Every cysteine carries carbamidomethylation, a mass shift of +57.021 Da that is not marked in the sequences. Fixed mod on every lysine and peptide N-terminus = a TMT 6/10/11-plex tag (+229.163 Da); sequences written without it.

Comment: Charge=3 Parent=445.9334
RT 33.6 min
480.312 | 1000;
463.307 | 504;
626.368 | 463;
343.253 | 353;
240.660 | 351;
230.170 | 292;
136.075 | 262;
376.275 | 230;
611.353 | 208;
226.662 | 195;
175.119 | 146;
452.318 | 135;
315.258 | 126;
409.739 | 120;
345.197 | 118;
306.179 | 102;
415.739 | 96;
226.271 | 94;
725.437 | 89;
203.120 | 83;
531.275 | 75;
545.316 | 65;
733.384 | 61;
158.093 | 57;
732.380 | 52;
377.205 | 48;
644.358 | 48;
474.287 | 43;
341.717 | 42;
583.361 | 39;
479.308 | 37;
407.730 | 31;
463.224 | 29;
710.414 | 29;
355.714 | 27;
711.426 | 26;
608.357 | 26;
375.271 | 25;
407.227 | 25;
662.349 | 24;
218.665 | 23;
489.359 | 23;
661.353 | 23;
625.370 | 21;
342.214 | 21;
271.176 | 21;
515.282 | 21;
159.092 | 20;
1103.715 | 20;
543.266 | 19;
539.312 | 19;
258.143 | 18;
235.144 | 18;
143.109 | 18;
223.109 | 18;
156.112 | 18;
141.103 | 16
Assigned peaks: Imm-Y (136.075); tag ion (230.170); b2++ (240.660); b3++ (306.179); a1 (315.258); b1 (343.253); b4++ (355.714); y1 (376.275); a2 (452.318); y2 (463.307); b2 (480.312); a3 (583.361); y3-H2O (608.357); b3 (611.353); y3 (626.368); b4 (710.414); y4 (725.437)
Putative peptide: IHMVYSK
How sure: firm
Other contenders: none in contention
PTMs: only the fixed ones; Elemental formula: C56[13C]8H104N12[15N]2O14S; Monoisotopic mass: 1334.7786 Da; Precursor error: -0.2 ppm; Intensity explained: 69%; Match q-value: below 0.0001; Precursor neutral mass: 1334.778 Da; Residues whose order the peaks leave open: none

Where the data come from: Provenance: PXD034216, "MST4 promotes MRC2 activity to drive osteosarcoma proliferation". The sample material stems from Homo sapiens. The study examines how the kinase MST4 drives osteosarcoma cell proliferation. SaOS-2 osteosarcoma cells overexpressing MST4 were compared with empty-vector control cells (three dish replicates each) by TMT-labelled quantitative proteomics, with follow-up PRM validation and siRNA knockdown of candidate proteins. The sample: strain: SaOS-2; material: osteosarcoma cells; tmt mix: MST4 overexpression and empty vector control, three replicates each. Digest: trypsin. The measurements used Orbitrap Fusion as the mass spectrometer and HCD for fragmentation.